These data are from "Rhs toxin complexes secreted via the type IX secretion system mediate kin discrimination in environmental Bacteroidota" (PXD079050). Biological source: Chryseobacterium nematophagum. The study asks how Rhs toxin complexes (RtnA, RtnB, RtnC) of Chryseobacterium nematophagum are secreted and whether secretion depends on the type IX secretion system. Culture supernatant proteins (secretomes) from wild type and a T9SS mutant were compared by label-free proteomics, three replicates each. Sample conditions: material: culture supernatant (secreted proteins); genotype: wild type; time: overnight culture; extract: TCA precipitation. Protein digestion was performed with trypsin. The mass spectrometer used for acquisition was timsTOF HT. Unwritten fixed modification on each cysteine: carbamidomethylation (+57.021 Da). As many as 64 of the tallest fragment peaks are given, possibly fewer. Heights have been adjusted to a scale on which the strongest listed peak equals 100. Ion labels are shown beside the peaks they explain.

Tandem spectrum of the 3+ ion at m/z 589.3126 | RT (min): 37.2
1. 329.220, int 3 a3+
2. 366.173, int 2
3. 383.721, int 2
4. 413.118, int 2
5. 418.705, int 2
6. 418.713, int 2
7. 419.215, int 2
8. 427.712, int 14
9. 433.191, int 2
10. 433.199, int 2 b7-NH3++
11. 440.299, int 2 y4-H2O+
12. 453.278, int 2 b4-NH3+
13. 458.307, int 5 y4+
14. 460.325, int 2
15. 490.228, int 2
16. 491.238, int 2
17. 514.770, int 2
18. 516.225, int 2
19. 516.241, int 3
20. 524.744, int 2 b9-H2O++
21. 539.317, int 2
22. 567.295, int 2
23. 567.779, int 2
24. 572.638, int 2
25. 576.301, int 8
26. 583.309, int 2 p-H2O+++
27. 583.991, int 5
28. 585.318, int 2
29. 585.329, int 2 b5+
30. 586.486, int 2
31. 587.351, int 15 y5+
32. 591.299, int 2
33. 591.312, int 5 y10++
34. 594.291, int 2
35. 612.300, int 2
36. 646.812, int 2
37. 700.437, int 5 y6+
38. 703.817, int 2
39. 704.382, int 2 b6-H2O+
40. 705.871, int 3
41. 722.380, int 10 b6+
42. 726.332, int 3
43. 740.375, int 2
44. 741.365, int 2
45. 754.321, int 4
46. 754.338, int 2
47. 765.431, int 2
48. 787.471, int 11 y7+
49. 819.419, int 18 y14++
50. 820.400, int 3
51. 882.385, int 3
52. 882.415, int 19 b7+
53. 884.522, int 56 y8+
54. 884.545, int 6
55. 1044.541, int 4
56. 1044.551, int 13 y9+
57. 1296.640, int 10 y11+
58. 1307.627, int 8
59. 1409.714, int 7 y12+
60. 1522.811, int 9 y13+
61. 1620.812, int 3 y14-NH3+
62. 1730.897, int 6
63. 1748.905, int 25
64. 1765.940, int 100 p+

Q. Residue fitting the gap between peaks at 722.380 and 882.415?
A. The separation is 160.035, consistent with cysteine (C) with carbamidomethylation at residue mass 160.031.

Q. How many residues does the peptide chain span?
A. Peptide length = 15 residues.

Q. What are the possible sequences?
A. KDIIDHCPSLEIIGR
Conf.: 0.99
Other possibilities: -

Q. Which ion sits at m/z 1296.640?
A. The peak at m/z 1296.640 is assigned to y11+, which represents the last 11 residues (DHCPSLEIIGR), charge 1+.

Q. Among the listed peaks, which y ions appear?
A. y4, y5, y6, y7, y8, y9, y10, y11, y12, y13 and y14.

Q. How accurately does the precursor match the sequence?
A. The m/z should be 589.3137 in theory, so the error is -1.9 ppm.

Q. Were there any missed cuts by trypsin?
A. 1 altogether: after K1.